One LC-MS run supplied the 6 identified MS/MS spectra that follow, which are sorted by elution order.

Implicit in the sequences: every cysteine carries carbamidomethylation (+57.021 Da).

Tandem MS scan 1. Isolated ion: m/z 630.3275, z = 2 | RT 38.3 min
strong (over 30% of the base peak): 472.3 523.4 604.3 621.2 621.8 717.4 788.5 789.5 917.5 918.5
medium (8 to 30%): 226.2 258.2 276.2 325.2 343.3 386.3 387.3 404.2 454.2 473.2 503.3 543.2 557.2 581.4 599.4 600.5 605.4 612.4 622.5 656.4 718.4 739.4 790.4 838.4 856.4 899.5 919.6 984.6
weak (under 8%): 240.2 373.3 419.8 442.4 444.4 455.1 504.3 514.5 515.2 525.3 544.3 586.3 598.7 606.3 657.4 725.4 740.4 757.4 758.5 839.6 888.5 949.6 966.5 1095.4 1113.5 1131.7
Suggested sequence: (ac)-GDKEALTVQEK
Estimated confidence: almost certain, 98%
Molecular formula: C53H90N14O21
Calculated monoisotopic mass: 1258.6405 Da
Fragment ions: 258.2 y2-H2O; 276.2 y2; 325.2 b3-H2O; 343.3 b3; 387.3 y3-NH3; 404.2 y3; 444.4 a4; 454.2 b4-H2O; 472.3 b4; 473.2 b4 iso1; 503.3 y4; 504.3 y4 iso1; 523.4 y9(2+); 525.3 b5-H2O; 543.2 b5; 544.3 b5 iso1; 586.3 y5-H2O; 604.3 y5; 605.4 y5 iso1; 621.2 parent-H2O(2+); 656.4 b6; 657.4 b6 iso1; 717.4 y6; 718.4 y6 iso1; 739.4 b7-H2O; 757.4 b7; 788.5 y7; 789.5 y7 iso1; 838.4 b8-H2O; 856.4 b8; 899.5 y8-H2O; 917.5 y8; 918.5 y8 iso1; 966.5 b9-H2O; 984.6 b9; 1113.5 b10

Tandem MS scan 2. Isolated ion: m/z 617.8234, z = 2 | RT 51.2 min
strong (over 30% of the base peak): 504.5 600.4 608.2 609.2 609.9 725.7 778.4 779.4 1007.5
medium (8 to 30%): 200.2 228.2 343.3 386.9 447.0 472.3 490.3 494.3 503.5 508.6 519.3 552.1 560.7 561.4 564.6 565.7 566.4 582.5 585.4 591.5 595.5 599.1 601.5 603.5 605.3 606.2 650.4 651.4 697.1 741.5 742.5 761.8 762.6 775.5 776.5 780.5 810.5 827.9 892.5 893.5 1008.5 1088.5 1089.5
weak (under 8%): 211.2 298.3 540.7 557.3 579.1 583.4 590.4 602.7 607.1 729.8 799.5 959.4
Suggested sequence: NLDIERPSYK
Estimated confidence: almost certain, 99%
Molecular formula: C54H87N15O18
Calculated monoisotopic mass: 1233.6354 Da
Fragment ions: 200.2 a2; 211.2 b2-NH3; 228.2 b2; 343.3 b3; 447.0 y7(2+); 494.3 y4; 504.5 y8(2+); 557.3 a5; 585.4 b5; 609.2 parent-H2O(2+); 650.4 y5; 651.4 y5 iso1; 741.5 b6; 742.5 b6 iso1; 779.4 y6; 780.5 y6 iso1; 810.5 a7; 892.5 y7; 893.5 y7 iso1; 1007.5 y8; 1008.5 y8 iso1; 1088.5 b9; 1089.5 b9 iso1

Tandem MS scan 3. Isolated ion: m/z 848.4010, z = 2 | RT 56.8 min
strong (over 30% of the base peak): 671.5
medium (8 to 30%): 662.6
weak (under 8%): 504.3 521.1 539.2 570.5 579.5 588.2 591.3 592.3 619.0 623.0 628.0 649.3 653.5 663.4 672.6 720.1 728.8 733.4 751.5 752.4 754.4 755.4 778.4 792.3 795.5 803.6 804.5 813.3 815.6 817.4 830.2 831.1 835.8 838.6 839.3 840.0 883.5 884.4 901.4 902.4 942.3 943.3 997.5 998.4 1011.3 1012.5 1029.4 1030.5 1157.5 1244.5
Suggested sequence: (pyro)-QQDPSQQFYSTQKK
Estimated confidence: almost certain, 99%
Molecular formula: C74H110N20O26
Calculated monoisotopic mass: 1694.7900 Da
Fragment ions: 591.3 y5; 592.3 y5 iso1; 623.0 y10(2+); 649.3 b6-H2O; 662.6 y11-H2O(2+) or y11-NH3(2+); 671.5 y11(2+); 754.4 y6; 755.4 y6 iso1; 839.3 parent-H2O(2+); 901.4 y7; 902.4 y7 iso1; 942.3 b8; 943.3 b8 iso1; 1029.4 y8; 1030.5 y8 iso1

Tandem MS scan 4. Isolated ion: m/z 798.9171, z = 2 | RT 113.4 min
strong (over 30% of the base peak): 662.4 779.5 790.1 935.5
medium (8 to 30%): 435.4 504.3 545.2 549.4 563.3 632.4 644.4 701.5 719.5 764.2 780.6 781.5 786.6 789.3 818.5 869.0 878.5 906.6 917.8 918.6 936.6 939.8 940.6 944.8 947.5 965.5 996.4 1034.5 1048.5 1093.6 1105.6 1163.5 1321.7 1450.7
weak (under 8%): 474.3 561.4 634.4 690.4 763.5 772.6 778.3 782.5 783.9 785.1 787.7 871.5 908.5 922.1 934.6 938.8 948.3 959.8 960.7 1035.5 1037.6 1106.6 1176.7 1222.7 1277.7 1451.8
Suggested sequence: GYVTAAVGVFQEVEK
Estimated confidence: almost certain, 99%
Molecular formula: C73H113N17O23
Calculated monoisotopic mass: 1595.8195 Da
Fragment ions: 474.3 b5-H2O; 504.3 y4; 545.2 b6-H2O; 563.3 b6; 632.4 y5; 634.4 a7; 644.4 b7-H2O; 662.4 b7; 701.5 b8-H2O; 719.5 b8; 779.5 y6; 780.6 y6 iso1; 790.1 parent-H2O(2+); 818.5 b9; 878.5 y7; 918.6 y8-NH3; 935.5 y8; 936.6 y8 iso1; 947.5 b10-H2O; 965.5 b10; 1034.5 y9; 1035.5 y9 iso1; 1093.6 b11; 1105.6 y10; 1106.6 y10 iso1; 1176.7 y11; 1222.7 b12; 1277.7 y12; 1321.7 b13; 1450.7 b14; 1451.8 b14 iso1

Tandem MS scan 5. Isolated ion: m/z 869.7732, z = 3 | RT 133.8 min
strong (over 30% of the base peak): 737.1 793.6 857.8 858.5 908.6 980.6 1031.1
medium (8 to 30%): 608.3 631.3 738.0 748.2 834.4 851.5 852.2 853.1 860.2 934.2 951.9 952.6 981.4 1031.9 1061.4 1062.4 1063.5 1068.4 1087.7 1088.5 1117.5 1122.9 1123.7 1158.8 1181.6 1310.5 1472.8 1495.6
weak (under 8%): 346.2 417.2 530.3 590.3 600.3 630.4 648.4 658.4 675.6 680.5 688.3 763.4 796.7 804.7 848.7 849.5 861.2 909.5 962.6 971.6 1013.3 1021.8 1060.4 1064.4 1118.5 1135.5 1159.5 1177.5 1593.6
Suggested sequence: QYAALTGSTELPPLFAIAYHQCR
Estimated confidence: almost certain, 99%
Molecular formula: C118H179N31O34S
Calculated monoisotopic mass: 2606.2951 Da
Fragment ions: 346.2 b3-NH3; 417.2 b4-NH3; 530.3 b5-NH3; 600.3 y4; 608.3 b12-H2O(2+) or b12-NH3(2+); 630.4 b6-H2O; 631.3 b6-NH3; 648.4 b6; 737.1 y12(2+); 763.4 y5; 793.6 y13(2+); 834.4 y6; 857.8 y14(2+); 908.6 y15(2+); 951.9 y16(2+); 971.6 y17-H2O(2+); 980.6 y17(2+); 1031.1 y18(2+); 1087.7 y19(2+); 1117.5 b11-H2O; 1118.5 b11-H2O iso1; 1122.9 y20(2+); 1135.5 b11; 1158.8 y21(2+); 1472.8 y12

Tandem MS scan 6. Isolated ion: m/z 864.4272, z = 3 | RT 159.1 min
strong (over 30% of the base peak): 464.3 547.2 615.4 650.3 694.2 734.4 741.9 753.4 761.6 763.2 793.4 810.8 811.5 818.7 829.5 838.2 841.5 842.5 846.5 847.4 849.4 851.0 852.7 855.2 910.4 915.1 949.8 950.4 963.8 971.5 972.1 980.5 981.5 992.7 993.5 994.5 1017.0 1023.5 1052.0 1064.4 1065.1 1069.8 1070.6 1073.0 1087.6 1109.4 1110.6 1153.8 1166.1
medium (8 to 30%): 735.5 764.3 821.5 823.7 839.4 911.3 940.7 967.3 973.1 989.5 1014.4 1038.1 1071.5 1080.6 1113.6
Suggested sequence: TAEEAIQDIVNANLQAFIWDSSR
Estimated confidence: highly likely, 90%
Molecular formula: C113H175N31O39
Calculated monoisotopic mass: 2590.2663 Da
Fragment ions: 464.3 y4; 650.3 y5; 741.9 b14(2+); 761.6 y13(2+); 841.5 b16(2+); 910.4 y7; 911.3 y7 iso1; 915.1 b17(2+); 971.5 b9 or b18(2+); 981.5 y8; 989.5 y17(2+); 1070.6 b10; 1071.5 b10 iso1

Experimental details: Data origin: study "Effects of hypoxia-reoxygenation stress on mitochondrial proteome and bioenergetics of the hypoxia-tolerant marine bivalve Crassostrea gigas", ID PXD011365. Source species: Magallana gigas. Conditions of this sample: material: gill mitochondria; extract: phosphoprotein-enriched mitochondrial proteins. Protein cleavage by trypsin. Acquired with CID fragmentation. Fragments were measured at unit resolution, so match them within 0.5 m/z.